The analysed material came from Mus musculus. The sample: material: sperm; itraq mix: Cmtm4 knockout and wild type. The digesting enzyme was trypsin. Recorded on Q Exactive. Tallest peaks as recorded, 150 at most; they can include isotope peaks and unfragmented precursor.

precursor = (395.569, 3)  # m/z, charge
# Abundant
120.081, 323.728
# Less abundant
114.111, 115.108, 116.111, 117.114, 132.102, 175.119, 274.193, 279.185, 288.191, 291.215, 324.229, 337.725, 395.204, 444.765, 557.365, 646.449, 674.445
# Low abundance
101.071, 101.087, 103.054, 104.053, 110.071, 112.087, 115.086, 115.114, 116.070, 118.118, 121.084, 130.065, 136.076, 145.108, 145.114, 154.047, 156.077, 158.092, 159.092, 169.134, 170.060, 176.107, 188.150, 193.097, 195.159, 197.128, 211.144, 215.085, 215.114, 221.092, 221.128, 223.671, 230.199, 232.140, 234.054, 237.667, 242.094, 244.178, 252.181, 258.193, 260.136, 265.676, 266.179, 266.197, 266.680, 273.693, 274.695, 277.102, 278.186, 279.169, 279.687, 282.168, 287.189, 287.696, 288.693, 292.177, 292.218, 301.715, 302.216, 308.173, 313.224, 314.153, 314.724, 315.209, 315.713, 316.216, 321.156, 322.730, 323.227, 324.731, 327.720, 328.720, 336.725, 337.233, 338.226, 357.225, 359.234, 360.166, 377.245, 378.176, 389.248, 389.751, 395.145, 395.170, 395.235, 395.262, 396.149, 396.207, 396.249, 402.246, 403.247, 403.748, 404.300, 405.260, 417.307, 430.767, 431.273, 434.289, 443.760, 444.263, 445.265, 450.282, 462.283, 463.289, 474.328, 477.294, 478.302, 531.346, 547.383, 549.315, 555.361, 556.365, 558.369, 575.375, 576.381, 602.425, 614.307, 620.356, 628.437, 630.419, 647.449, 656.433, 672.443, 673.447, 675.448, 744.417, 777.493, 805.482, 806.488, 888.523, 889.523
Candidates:
* [iTRAQ4plex]-K[iTRAQ4plex]GTVMTFL, 99%
Mods: an iTRAQ 4-plex tag on the N-terminus and an iTRAQ 4-plex tag on K1; Formula: C49[13C]6H93N11[15N]2O13S; Calculated mass: 1183.6879 Da; Cleavages seen: 7 of 7; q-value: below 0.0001; Protein match: D-dopachrome decarboxylase (Ddt, O35215); Protein positions: 111-118; Organism: Mus musculus; Stretches of unproven order: none
Labelled peaks: {"120.081": "immonium F", "337.725": "b4(2+)", "288.191": "b3(2+)", "117.114": "reporter", "116.111": "reporter", "114.111": "reporter", "115.108": "reporter", "132.102": "y1", "279.185": "b3-H2O(2+)", "557.365": "b3-H2O", "674.445": "b4", "444.765": "b6-H2O(2+)", "646.449": "a4", "145.108": "cleaved tag", "575.375": "b3", "104.053": "immonium M", "328.720": "b4-H2O(2+)", "338.226": "b4(2+)+i", "121.084": "immonium F+i", "279.687": "b3-H2O(2+)+i", "288.693": "b3(2+)+i", "805.482": "b5", "403.247": "b5(2+)", "547.383": "a3", "888.523": "b6-H2O", "445.265": "b6-H2O(2+)+i", "656.433": "b4-H2O", "675.448": "b4+i", "558.369": "b3-H2O+i", "777.493": "a5", "279.169": "y2", "647.449": "a4+i", "417.307": "b1", "576.381": "b3+i", "474.328": "b2", "889.523": "b6-H2O+i", "115.114": "reporter", "237.667": "b2(2+)", "403.748": "b5(2+)+i", "806.488": "b5+i", "118.118": "reporter+i"}